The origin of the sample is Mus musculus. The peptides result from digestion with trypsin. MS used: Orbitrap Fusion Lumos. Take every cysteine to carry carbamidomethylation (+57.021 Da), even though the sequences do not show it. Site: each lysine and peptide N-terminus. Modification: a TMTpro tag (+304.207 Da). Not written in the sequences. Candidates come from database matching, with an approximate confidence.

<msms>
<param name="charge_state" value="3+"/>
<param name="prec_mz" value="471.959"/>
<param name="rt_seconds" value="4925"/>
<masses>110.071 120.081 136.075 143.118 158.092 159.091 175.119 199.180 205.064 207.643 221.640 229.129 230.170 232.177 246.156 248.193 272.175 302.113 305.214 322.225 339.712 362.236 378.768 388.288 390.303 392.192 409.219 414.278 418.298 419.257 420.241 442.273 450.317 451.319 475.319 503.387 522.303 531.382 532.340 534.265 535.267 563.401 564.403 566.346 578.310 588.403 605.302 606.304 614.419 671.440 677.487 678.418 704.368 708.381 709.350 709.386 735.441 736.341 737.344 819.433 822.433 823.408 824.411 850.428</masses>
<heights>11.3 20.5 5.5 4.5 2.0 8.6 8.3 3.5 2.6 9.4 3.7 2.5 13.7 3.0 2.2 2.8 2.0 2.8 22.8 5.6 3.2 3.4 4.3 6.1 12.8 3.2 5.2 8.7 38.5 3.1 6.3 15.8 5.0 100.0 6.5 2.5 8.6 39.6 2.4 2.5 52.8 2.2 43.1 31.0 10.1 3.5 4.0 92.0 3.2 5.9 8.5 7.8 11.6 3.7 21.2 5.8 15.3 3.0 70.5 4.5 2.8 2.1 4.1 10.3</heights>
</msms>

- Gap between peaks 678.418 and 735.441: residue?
  With a residue mass of 57.021, glycine (G) matches the gap of 57.023.

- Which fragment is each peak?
  451.32 is y(1) | 566.35 is y(2) | 418.30 is b(1) | 531.38 is b(2) | 678.42 is b(3) | 735.44 is b(4) | 614.42 is b(3)-CH4SO | 671.44 is b(4)-CH4SO | 390.30 is a(1) | 503.39 is a(2) | 305.21 is whole tag

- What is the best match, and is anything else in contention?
  - IIM[Oxidation]GLDK, probability 0.99
Likely co-fragmented peptide: HFDWLYAR (3+), giving 175.12 is y(1) | 246.16 is y(2) | 409.22 is y(3) | 522.30 is y(4) | 704.37 is b(3) | 708.38 is y(5) | 823.41 is y(6)